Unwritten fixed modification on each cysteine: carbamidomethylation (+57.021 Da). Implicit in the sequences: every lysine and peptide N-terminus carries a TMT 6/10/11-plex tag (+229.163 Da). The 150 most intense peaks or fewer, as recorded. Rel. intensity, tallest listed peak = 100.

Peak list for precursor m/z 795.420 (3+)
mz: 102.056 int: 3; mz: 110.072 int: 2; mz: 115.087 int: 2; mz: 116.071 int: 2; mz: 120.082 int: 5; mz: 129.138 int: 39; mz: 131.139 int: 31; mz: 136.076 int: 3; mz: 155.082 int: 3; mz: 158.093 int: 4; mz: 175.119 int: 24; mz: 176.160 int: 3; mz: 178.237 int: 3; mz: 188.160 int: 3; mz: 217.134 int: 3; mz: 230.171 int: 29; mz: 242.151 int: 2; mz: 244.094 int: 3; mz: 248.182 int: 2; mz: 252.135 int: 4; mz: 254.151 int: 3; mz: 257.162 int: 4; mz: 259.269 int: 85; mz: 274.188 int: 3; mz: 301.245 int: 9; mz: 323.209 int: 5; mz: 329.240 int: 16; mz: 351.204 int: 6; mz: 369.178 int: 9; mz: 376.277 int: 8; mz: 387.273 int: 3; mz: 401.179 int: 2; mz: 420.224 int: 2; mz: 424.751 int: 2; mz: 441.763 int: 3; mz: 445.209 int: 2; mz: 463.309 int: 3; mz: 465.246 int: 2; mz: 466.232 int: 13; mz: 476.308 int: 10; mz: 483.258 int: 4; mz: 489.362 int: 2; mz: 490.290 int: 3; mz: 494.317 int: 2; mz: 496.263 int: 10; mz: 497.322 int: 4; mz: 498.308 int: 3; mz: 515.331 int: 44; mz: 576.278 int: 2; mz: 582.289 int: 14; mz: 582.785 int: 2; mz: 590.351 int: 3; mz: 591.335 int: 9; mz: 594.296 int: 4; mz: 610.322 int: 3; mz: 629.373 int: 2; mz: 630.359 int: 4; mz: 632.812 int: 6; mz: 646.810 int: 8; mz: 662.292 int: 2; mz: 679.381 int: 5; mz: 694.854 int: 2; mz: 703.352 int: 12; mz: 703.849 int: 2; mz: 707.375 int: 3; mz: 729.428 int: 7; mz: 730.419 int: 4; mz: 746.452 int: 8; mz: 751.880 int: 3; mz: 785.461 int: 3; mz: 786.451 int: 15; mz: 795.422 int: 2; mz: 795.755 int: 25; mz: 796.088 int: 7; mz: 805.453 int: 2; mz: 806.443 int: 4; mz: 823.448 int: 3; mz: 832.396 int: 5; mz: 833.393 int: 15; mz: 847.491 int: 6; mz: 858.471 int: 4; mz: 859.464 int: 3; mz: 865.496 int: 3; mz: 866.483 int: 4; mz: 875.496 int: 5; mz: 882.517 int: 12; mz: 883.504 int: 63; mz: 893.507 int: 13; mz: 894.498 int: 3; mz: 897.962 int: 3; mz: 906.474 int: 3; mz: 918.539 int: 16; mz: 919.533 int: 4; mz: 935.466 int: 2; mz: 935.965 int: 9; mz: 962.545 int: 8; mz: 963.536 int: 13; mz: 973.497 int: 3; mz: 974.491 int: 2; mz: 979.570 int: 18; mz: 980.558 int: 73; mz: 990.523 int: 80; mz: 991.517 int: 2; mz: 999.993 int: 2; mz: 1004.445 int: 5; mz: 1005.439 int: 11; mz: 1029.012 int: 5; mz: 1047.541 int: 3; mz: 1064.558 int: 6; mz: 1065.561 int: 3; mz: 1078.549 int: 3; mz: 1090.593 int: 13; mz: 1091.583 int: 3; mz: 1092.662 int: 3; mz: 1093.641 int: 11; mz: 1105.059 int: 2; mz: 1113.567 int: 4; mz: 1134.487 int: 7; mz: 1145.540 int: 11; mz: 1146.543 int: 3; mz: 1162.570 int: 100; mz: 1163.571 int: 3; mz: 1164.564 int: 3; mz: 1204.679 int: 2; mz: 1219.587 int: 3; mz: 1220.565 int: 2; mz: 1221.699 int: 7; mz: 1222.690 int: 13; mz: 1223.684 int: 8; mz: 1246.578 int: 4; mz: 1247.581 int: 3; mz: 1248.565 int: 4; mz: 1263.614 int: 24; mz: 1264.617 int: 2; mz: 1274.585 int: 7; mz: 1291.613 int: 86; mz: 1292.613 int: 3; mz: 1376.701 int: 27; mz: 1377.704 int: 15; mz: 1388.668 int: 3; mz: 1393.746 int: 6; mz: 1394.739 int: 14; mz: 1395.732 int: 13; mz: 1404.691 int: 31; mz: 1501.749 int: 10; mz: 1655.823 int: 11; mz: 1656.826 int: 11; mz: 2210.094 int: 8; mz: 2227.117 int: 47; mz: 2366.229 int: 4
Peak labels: 102.056 (immonium E) | 120.082 (immonium F) | 129.138 (reporter ion) | 131.139 (reporter ion) | 155.082 (internal PG) | 158.093 (y1-NH3) | 175.119 (y1) | 230.171 (whole tag) | 242.151 (internal QL) | 244.094 (internal N[Deamidated]Q) | 252.135 (internal PPG) | 254.151 (internal PGV) | 257.162 (y2-NH3) | 274.188 (y2) | 301.245 (a1) | 329.240 (b1) | 351.204 (internal PPGV) | 369.178 (internal PGVN[Deamidated]) | 387.273 (y3) | 401.179 (internal RED) | 466.232 (internal PPGVN[Deamidated]) | 476.308 (b2) | 497.322 (y4-H2O) | 498.308 (y4-NH3) | 515.331 (y4) | 590.351 (b3) | 610.322 (internal PGVN[Deamidated]QL) | 630.359 (y5) | 729.428 (y6) | 746.452 (b4) | 786.451 (y7) | 795.422 (precursor 3+) | 858.471 (b5-NH3) | 866.483 (y8-NH3) | 875.496 (b5) | 883.504 (y8) | 897.962 (y16 2+) | 935.466 (b15 2+) | 963.536 (y9-NH3) | 973.497 (b6-NH3) | 980.558 (y9) | 990.523 (b6) | 991.517 (b6 isotope) | 1047.541 (b7) | 1093.641 (y10) | 1145.540 (b8-NH3) | 1146.543 (b8-NH3 isotope) | 1162.570 (b8) | 1163.571 (b8 isotope) | 1164.564 (b8 2nd isotope) | 1204.679 (y11-H2O) | 1222.690 (y11) | 1223.684 (y11 isotope) | 1263.614 (a9) | 1264.617 (a9 isotope) | 1274.585 (b9-NH3) | 1291.613 (b9) | 1292.613 (b9 isotope) | 1376.701 (a10) | 1377.704 (a10 isotope) | 1394.739 (y13) | 1395.732 (y13 isotope) | 1404.691 (b10) | 1501.749 (b11) | 1655.823 (b13) | 1656.826 (b13 isotope)
Leading candidate: VFNREDGDELPPGVN[Deamidated]QLVR
Reliability: 99%
Alternative assignments: none
Calculated monoisotopic mass: 2383.2335 Da | Intensity explained: 64% | Backbone bonds with an ion: 18 of 18 | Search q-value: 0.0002 | Organism: Bacillus subtilis | Residues whose order the peaks leave open: none

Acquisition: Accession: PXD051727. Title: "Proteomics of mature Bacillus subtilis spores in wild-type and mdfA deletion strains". The sample under study is from Bacillus subtilis PY79. Recorded for this sample: strain: PY79; material: mature spores; extract: high pH reversed-phase peptide fraction; fraction: 3. The protease used was trypsin. What were the spectra measured on? Orbitrap Fusion.